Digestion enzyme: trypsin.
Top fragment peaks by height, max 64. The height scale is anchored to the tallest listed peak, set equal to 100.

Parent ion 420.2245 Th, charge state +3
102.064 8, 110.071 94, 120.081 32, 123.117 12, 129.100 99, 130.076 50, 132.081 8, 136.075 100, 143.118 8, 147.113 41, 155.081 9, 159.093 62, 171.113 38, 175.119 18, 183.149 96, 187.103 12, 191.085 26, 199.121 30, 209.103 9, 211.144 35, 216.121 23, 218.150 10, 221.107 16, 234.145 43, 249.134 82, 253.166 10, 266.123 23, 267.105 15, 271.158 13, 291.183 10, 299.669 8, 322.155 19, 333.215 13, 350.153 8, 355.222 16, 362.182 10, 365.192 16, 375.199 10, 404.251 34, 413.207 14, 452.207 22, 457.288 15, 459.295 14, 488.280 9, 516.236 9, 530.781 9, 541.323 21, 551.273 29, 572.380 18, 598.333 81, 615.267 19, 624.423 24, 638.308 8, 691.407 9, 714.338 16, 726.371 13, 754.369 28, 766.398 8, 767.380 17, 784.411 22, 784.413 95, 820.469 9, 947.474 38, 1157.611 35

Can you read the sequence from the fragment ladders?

At charge 3+, a precursor m/z of 420.2245 gives a neutral mass of 1257.652 Da.

y-ion ladder, read starting at the C-terminus, from H2O plus a proton (19.018):
y1 147.113: +128.095 = K
y2 234.145: +87.032 = S
y3 333.215: +99.070 = V
y4 404.251: +71.036 = A
y6 598.333: +194.082 = perhaps G + H (order unknown)
y7 784.411: +186.078 = W
y8 947.474: +163.063 = Y
y10 1157.611: +210.137 = perhaps L/I + P (order unknown)
Last y ion to MH+: 101.05 = T

From these steps alone: T[210.137 Da]YW[194.082 Da]AVSK.

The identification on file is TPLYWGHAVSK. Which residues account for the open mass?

210.137 Da is PL, whose residues add up to 210.137.
194.082 Da is GH, whose residues add up to 194.080.
Total: 1257.651 Da calculated, 1257.652 Da from the precursor.

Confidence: 99%
Ions assigned: imm(Y) 136.075, imm(H) 110.071, y6 598.333, imm(W) 159.093, y2 234.145, y1 147.113, y8 947.474, a2 171.113, y10 1157.611, y4 404.251, int PLYWGH 754.369, int GHA 266.123, y7 784.411, int WGHA 452.207, y7-NH3 767.380, int GHAV 365.192, y3 333.215, y5++ 271.158, y9++ 530.781, y6++ 299.669, y7-H2O 766.398